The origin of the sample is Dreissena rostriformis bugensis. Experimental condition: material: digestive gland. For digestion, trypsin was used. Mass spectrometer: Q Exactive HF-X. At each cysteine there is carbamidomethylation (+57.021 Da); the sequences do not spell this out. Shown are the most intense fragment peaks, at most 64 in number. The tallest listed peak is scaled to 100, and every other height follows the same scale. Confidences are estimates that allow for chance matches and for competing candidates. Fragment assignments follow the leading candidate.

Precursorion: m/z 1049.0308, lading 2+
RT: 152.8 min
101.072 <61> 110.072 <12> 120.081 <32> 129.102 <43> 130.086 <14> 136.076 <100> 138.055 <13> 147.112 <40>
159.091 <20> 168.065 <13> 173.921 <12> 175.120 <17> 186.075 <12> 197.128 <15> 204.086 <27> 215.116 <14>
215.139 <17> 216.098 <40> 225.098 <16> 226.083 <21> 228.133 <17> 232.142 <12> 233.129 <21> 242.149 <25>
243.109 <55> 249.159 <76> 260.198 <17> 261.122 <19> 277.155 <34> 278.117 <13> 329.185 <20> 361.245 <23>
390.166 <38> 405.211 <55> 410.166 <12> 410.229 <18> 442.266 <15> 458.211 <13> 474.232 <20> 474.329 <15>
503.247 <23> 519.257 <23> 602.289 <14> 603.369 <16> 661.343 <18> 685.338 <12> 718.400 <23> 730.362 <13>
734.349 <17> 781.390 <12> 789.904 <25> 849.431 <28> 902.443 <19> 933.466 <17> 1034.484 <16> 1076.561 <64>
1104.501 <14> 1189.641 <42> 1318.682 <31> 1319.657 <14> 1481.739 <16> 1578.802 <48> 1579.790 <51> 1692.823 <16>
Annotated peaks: 147.112 -> y1 | 260.198 -> y2 | 361.245 -> y3 | 474.329 -> y4 | 603.369 -> y5 | 718.400 -> y6 | 849.431 -> y7 | 1076.561 -> y9 | 1189.641 -> y10 | 1318.682 -> y11 | 1481.739 -> y12 | 1578.802 -> y13 | 789.904 -> y13++ | 1692.823 -> y14 | 277.155 -> b2 | 405.211 -> b3 | 519.257 -> b4 | 129.102 -> y1-H2O | 130.086 -> y1-NH3 | 781.390 -> y13-NH3++ | 902.443 -> y15-NH3++ | 249.159 -> a2 | 197.128 -> LT-H2O internal | 215.139 -> LT internal | 228.133 -> IN internal | 233.129 -> PY-CO internal | 242.149 -> LQ internal | 243.109 -> QN internal | 261.122 -> PY internal | 390.166 -> PYE internal | 503.247 -> PYEI internal | 101.072 -> immonium Q | 136.076 -> immonium Y
Putative peptide: YLQNPYEINLMDELTLK
P(correct): 0.99
Could also be: none
Formula: C95H149N21O30S
Mass error: -1.4 ppm
Bonds covered: 14 of 16
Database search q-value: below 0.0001